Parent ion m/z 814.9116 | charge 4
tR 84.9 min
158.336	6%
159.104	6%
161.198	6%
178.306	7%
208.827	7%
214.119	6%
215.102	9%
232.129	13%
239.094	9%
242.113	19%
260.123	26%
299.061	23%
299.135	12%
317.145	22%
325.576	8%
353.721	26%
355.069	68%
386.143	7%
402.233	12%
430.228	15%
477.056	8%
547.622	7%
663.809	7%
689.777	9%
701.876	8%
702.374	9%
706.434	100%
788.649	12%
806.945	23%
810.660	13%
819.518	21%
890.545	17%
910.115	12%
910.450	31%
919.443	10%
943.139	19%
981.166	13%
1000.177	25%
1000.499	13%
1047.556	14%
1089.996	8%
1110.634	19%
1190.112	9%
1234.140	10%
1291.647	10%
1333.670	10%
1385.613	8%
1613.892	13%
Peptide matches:
- [+57.0215]-TTGIVM[+15.9949]DSGDGVTHTVPIYEGYALPHAILR | toss-up
Neutral mass: 3255.617 Da
Ion assignments: y6 (706.434), y25+++ isotope (910.450), b2 (260.123), y6++ (353.721), y14++ (806.945), b3 (317.145), y7 (819.518), b2-H2O (242.113), y26+++ (943.139), y10 (1110.634), b4 (430.228), a2 (232.129), precursor-NH3++++ (810.660), b3-H2O (299.135), y25+++ (910.115), a4 (402.233), y12++ isotope (702.374), y12++ (701.876)

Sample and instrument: Origin (species): Homo sapiens. Exploratory study of the proteome of neuromelanin granules and the surrounding substantia nigra tissue, isolated by laser microdissection from post-mortem brains of dementia with Lewy bodies cases and healthy controls. Global label-free data-dependent proteomics was validated by targeted parallel reaction monitoring. The protease used was trypsin. Run on Orbitrap Fusion Lumos, fragmented with HCD.